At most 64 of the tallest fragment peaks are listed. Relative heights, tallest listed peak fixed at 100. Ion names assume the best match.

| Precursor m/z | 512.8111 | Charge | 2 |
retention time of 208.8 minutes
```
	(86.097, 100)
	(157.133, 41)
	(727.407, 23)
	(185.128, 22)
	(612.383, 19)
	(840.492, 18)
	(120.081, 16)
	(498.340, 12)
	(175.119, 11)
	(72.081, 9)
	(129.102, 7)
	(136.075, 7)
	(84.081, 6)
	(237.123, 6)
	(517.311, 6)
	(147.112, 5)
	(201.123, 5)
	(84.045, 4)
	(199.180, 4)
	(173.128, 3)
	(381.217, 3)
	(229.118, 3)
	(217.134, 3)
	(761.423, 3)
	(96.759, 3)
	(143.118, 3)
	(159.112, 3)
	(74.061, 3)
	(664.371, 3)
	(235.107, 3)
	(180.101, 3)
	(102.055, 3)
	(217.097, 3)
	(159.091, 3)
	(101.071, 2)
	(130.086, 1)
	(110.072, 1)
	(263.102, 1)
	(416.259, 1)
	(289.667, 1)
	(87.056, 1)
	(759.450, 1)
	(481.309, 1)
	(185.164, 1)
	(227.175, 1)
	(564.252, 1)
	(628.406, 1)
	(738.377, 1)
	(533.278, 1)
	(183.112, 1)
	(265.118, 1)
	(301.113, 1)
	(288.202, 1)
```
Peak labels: y1 +R (175.119) | y2 +I (288.202) | y4 +PL (498.340) | y5 +N (612.383) | y6 +D (727.407) | y7 +I (840.492) | b2 +AL (185.128) | y4-NH3 (481.309) | a2 (157.133) | LI-CO internal (199.180) | ID-CO internal (201.123) | LI internal (227.175) | ID internal (229.118) | imm L/I (86.097) | imm N (87.056)
Suggested sequence: ALIDNPLIR
Confidence: firm
Molecular formula: C46H81N13O13 | Calculated mass: 1023.6077 Da | Precursor error: -0.0 ppm | Bond coverage: 6 of 8 | Protein match: Succinate-semialdehyde dehydrogenase (TRIADDRAFT_24320, B3RUT5) | Position in protein: 230-238 | Order not shown by the fragments: A1-L2, P6-L7

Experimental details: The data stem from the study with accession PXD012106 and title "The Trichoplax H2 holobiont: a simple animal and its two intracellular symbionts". Sampled organism(s): Trichoplax sp. H2. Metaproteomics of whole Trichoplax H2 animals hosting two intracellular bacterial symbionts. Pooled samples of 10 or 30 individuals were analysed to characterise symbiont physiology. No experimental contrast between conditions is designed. Peptides were generated by digestion with trypsin. Acquisition: HCD on Q Exactive.